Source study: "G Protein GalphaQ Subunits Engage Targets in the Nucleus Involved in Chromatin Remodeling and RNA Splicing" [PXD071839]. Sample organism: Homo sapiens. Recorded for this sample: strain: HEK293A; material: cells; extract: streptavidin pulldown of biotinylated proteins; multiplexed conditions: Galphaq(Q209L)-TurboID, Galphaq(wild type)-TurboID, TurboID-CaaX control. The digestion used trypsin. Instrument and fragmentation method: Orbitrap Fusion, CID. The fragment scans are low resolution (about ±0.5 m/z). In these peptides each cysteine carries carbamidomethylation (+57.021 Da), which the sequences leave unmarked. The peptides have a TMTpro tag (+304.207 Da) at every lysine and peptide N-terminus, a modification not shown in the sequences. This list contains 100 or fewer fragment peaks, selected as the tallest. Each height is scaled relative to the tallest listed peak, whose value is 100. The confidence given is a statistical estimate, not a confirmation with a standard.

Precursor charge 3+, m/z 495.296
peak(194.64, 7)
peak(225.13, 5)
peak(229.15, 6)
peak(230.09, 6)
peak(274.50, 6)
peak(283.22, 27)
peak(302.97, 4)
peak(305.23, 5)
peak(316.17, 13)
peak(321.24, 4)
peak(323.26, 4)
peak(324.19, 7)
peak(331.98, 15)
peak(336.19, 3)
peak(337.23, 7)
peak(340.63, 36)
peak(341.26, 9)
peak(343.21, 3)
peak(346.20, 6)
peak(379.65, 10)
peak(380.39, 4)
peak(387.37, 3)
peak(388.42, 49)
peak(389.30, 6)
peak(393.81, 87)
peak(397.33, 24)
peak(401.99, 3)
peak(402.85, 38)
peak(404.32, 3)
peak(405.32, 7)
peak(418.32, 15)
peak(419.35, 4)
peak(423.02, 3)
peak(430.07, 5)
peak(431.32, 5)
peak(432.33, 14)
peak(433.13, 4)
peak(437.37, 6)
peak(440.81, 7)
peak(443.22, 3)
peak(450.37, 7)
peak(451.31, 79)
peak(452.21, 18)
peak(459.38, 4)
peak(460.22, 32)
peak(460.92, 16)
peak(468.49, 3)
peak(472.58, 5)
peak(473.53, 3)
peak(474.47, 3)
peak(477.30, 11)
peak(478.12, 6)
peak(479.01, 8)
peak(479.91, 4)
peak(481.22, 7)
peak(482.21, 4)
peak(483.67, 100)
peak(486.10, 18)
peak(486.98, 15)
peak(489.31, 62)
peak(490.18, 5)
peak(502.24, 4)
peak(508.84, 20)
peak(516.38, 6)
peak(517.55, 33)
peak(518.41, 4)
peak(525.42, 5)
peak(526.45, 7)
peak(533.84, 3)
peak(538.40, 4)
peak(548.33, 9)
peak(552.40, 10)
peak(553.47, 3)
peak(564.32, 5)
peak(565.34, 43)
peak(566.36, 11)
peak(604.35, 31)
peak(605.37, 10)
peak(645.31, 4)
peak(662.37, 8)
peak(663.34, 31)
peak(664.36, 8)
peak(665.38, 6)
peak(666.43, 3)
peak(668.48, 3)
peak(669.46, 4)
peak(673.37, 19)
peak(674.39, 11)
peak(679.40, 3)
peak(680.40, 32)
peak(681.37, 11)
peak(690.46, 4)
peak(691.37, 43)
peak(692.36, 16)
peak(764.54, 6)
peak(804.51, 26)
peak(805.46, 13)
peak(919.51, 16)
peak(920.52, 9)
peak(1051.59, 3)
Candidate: LWSLDNK
Probability: 0.98
Chemical formula: C56[13C]14H112N12[15N]4O18; Intensity explained: 59%; Bonds covered: 6 of 6; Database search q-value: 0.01; Protein: Striatin-4 (STRN4, Q9NRL3); Organism: Homo sapiens; Stretches of unproven order: none
Fragment assignments: [(451.31, "y1"), (565.34, "y2"), (283.22, "y2 2+"), (680.40, "y3"), (340.63, "y3 2+"), (397.33, "y4 2+"), (440.81, "y5 2+"), (533.84, "y6 2+"), (418.32, "b1"), (604.35, "b2"), (691.37, "b3"), (804.51, "b4"), (402.85, "b4 2+"), (919.51, "b5"), (460.22, "b5 2+"), (517.55, "b6 2+"), (548.33, "y2-NH3"), (662.37, "y3-H2O"), (673.37, "b3-H2O"), (393.81, "b4-H2O 2+"), (663.34, "a3 or y3-NH3"), (489.31, "precursor-H2O 3+"), (419.35, "b1 M+1"), (452.21, "y1 M+1"), (566.36, "y2 M+1"), (605.37, "b2 M+1"), (674.39, "b3-H2O M+1"), (681.37, "y3 M+1"), (692.36, "b3 M+1"), (805.46, "b4 M+1"), (920.52, "b5 M+1")]